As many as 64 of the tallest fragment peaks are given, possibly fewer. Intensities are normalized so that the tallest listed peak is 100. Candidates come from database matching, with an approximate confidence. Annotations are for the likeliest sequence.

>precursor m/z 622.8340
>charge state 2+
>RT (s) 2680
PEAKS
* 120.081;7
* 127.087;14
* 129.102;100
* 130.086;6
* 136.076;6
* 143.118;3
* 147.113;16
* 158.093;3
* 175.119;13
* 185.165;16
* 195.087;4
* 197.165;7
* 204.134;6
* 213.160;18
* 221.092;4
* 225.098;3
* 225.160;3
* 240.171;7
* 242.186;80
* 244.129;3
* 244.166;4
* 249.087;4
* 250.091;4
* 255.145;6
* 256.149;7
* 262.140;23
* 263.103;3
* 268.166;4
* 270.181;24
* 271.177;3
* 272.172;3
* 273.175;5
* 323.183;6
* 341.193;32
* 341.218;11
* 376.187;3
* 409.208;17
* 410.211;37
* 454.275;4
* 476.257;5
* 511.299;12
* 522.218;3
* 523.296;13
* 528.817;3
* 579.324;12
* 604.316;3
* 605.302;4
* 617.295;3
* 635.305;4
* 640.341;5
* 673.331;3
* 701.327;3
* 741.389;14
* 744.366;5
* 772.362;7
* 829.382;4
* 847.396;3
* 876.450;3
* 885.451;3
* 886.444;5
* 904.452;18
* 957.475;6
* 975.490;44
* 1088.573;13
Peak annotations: y1 147.113; y2 204.134; y3 341.193; y4 454.275; y5 511.299; y6 640.341; y7 741.389; y8 904.452; y9 975.490; y10 1088.573; b2 270.181; b3 341.218; y1-NH3 130.086; y3-H2O 323.183; y8-H2O 886.444; y9-H2O 957.475; a1 129.102; a2 242.186; int(HG) 195.087; immonium Y 136.076
Peptide call: [Carbamyl]-ILAYTEGLHGK, probability 99%
Mods: carbamylation on the N-terminus
Chemical formula: C56H89N15O17
Monoisotopic mass: 1243.6561 Da
Precursor error: -2.1 ppm
Intensity explained: 58%
Source protein: Lipopolysaccharide-responsive and beige-like anchor protein (LRBA, P50851)
Taxon: Homo sapiens
Measured neutral mass: 1243.653 Da
Order not fixed by the main ion series: none

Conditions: Organism: Homo sapiens. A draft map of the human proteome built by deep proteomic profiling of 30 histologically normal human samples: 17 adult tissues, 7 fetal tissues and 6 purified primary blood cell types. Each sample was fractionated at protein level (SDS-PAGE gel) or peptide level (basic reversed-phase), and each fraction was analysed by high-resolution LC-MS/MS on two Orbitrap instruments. Digested with trypsin. Fragmentation method: HCD.